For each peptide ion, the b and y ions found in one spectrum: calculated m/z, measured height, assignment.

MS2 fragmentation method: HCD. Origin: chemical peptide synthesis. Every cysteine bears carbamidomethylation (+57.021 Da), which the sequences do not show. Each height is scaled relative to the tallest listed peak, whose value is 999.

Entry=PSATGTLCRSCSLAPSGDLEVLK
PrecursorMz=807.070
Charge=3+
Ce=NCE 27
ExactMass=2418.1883
m/z | Height | assignment
----- | ----- | -----
147.113 | 175 | y1
185.092 | 280 | b2
256.129 | 218 | b3
260.197 | 149 | y2
357.177 | 100 | b4
359.265 | 112 | y3
479.266 | 412 | y9^2
596.266 | 81 | b11^2
601.392 | 93 | y5
639.782 | 192 | b12^2
696.324 | 237 | b13^2
731.842 | 489 | b14^2
816.425 | 83 | y15^2
860.472 | 126 | y8
896.440 | 205 | y16^2
909.909 | 86 | b18^2
957.525 | 999 | y9
1028.562 | 240 | y10
1032.017 | 369 | y19^2
1082.541 | 401 | y20^2
1118.059 | 394 | y21^2
1161.575 | 340 | y22^2
1462.678 | 218 | b14

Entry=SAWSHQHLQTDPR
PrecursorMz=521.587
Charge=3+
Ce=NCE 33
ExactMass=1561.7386
m/z | Height | assignment
----- | ----- | -----
159.076 | 73 | b2
175.119 | 101 | y1
272.172 | 999 | y2
345.156 | 31 | b3
387.199 | 19 | y3
417.686 | 34 | b7^2
474.228 | 51 | b8^2
488.246 | 27 | y4
538.257 | 65 | b9^2
566.286 | 28 | y9^2
588.781 | 18 | b10^2
609.802 | 22 | y10^2
616.305 | 36 | y5
646.294 | 141 | b11^2
702.842 | 43 | y11^2
729.389 | 23 | y6
738.361 | 16 | y12^2
834.364 | 46 | b7
866.448 | 15 | y7
947.448 | 76 | b8

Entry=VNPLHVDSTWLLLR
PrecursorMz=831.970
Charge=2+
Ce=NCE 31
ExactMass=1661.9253
m/z | Height | assignment
----- | ----- | -----
175.119 | 127 | y1
214.119 | 439 | b2
288.203 | 53 | y2
311.171 | 191 | b3
401.287 | 49 | y3
424.255 | 109 | b4
514.371 | 48 | y4
561.314 | 180 | b5
620.346 | 969 | y10^2
660.383 | 88 | b6
676.888 | 88 | y11^2
700.450 | 62 | y5
725.414 | 999 | y12^2
775.410 | 13 | b7
782.436 | 199 | y13^2
801.498 | 63 | y6
888.530 | 345 | y7
1003.557 | 839 | y8
1102.625 | 917 | y9
1239.684 | 844 | y10
1352.769 | 108 | y11
1449.821 | 178 | y12

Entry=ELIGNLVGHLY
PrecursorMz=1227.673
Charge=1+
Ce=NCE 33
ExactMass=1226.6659
m/z | Height | assignment
----- | ----- | -----
243.134 | 235 | b2
295.165 | 104 | y2
356.218 | 110 | b3
413.239 | 69 | b4
432.224 | 710 | y3
489.246 | 864 | y4
527.282 | 395 | b5
588.314 | 392 | y5
640.366 | 469 | b6
701.398 | 181 | y6
739.435 | 114 | b7
796.456 | 94 | b8
815.441 | 97 | y7
872.462 | 296 | y8
933.515 | 999 | b9
985.547 | 128 | y9
1046.599 | 472 | b10
1098.631 | 43 | y10

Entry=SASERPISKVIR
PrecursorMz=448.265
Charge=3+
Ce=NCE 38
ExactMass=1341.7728
m/z | Height | assignment
----- | ----- | -----
159.076 | 211 | b2
175.119 | 525 | y1
266.130 | 23 | b5^2
288.203 | 82 | y2
387.271 | 150 | y3
406.771 | 47 | y7^2
484.822 | 100 | y8^2
515.366 | 59 | y4
531.252 | 51 | b5
549.343 | 85 | y9^2
584.838 | 69 | b11^2
592.859 | 999 | y10^2
602.398 | 181 | y5
628.378 | 241 | y11^2
715.482 | 22 | y6
741.389 | 40 | b7
812.535 | 300 | y7

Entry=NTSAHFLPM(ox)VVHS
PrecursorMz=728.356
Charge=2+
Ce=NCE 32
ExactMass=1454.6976
m/z | Height | assignment
----- | ----- | -----
216.098 | 246 | b2
243.109 | 999 | y2
303.130 | 23 | b3
342.177 | 174 | y3
374.167 | 24 | b4
434.719 | 82 | b8^2
441.246 | 50 | y4
508.237 | 200 | b9^2
511.226 | 319 | b5
541.776 | 155 | y9^2
557.771 | 60 | b10^2
577.295 | 31 | y10^2
588.281 | 20 | y5
607.305 | 10 | b11^2
620.811 | 59 | y11^2
658.294 | 461 | b6
671.335 | 28 | y12^2
675.835 | 51 | b12^2
685.334 | 406 | y6
771.378 | 779 | b7
798.418 | 132 | y7
868.431 | 22 | b8
945.486 | 159 | y8
1015.467 | 190 | b9
1082.545 | 101 | y9
1114.535 | 184 | b10
1153.582 | 28 | y10
1213.603 | 223 | b11
1240.614 | 33 | y11

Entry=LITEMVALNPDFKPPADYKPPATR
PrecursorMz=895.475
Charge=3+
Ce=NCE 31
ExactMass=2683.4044
m/z | Height | assignment
----- | ----- | -----
175.119 | 85 | y1
227.175 | 339 | b2
271.158 | 41 | y5^2
276.167 | 133 | y2
328.223 | 112 | b3
416.737 | 28 | y7^2
444.257 | 40 | y4
457.266 | 170 | b4
541.309 | 571 | y5
558.296 | 66 | y10^2
588.306 | 139 | b5
606.822 | 649 | y11^2
670.870 | 68 | y12^2
687.375 | 84 | b6
744.404 | 147 | y13^2
758.412 | 136 | b7
801.917 | 35 | y14^2
832.468 | 251 | y7
850.444 | 553 | y15^2
871.496 | 28 | b8
907.465 | 329 | y16^2
947.495 | 62 | y8
964.007 | 196 | y17^2
999.526 | 475 | y18^2
1008.511 | 28 | b18^2
1018.532 | 30 | y9
1049.060 | 211 | y19^2
1114.580 | 132 | y20^2
1115.584 | 225 | y10
1179.102 | 78 | y21^2
1212.637 | 999 | y11
1229.625 | 218 | y22^2
1340.732 | 52 | y12
1487.801 | 46 | y13
1699.880 | 47 | y15

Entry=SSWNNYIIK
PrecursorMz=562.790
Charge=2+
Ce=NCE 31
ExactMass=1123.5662
m/z | Height | assignment
----- | ----- | -----
147.113 | 384 | y1
175.071 | 254 | b2
260.197 | 352 | y2
361.151 | 14 | b3
373.281 | 142 | y3
475.194 | 7 | b4
475.758 | 117 | y7^2
519.274 | 21 | y8^2
536.344 | 135 | y4
589.237 | 13 | b5
650.387 | 282 | y5
752.300 | 27 | b6
764.430 | 999 | y6
865.384 | 8 | b7
950.509 | 537 | y7
1037.542 | 42 | y8

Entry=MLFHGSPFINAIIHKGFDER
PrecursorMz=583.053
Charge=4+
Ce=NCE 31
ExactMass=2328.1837
m/z | Height | assignment
----- | ----- | -----
175.119 | 105 | y1
245.132 | 80 | b2
304.162 | 685 | y2
337.160 | 39 | b6^2
376.190 | 13 | y6^2
385.686 | 120 | b7^2
419.188 | 26 | y3
433.898 | 28 | y11^3
444.720 | 295 | y7^2
459.221 | 78 | b8^2
471.593 | 37 | y12^3
501.262 | 295 | y8^2
515.763 | 32 | b9^2
529.259 | 61 | b4
552.967 | 58 | y14^3
557.804 | 269 | y9^2
566.257 | 13 | y4
572.784 | 53 | b10^2
586.281 | 68 | b5
593.322 | 327 | y10^2
608.303 | 48 | b11^2
623.278 | 399 | y5
646.671 | 81 | y17^3
650.344 | 999 | y11^2
673.313 | 410 | b6
695.694 | 34 | y18^3
706.886 | 353 | y12^2
733.388 | 56 | y19^3
751.373 | 323 | y6
770.365 | 34 | b7
780.420 | 66 | y13^2
828.946 | 64 | y14^2
882.474 | 23 | b16^2
888.432 | 292 | y7
900.973 | 53 | y16^2
917.434 | 811 | b8
1001.516 | 194 | y8
1030.518 | 85 | b9
1114.600 | 27 | y9
1144.561 | 11 | b10
1215.598 | 25 | b11

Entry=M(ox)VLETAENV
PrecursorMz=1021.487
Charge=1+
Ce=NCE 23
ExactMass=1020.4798
m/z | Height | assignment
----- | ----- | -----
232.129 | 28 | y2
247.111 | 145 | b2
360.195 | 261 | b3
361.172 | 42 | y3
432.209 | 38 | y4
489.238 | 531 | b4
533.257 | 301 | y5
590.285 | 490 | b5
661.323 | 591 | b6
662.299 | 294 | y6
775.383 | 273 | y7
790.365 | 999 | b7
904.408 | 539 | b8

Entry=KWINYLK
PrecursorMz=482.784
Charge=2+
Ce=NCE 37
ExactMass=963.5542
m/z | Height | assignment
----- | ----- | -----
147.113 | 999 | y1
260.197 | 546 | y2
271.658 | 19 | b4^2
315.182 | 105 | b2
423.260 | 492 | y3
428.266 | 156 | b3
537.303 | 662 | y4
542.309 | 156 | b4
650.387 | 805 | y5
705.372 | 291 | b5
818.456 | 41 | b6
836.466 | 684 | y6

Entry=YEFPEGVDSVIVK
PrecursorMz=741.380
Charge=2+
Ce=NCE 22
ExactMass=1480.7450
m/z | Height | assignment
----- | ----- | -----
147.113 | 25 | y1
246.181 | 19 | y2
293.113 | 662 | b2
440.182 | 424 | b3
521.793 | 434 | y10^2
545.366 | 20 | y5
595.327 | 978 | y11^2
660.393 | 31 | y6
816.483 | 60 | y8
822.367 | 35 | b7
945.525 | 63 | y9
1042.578 | 999 | y10
1189.646 | 238 | y11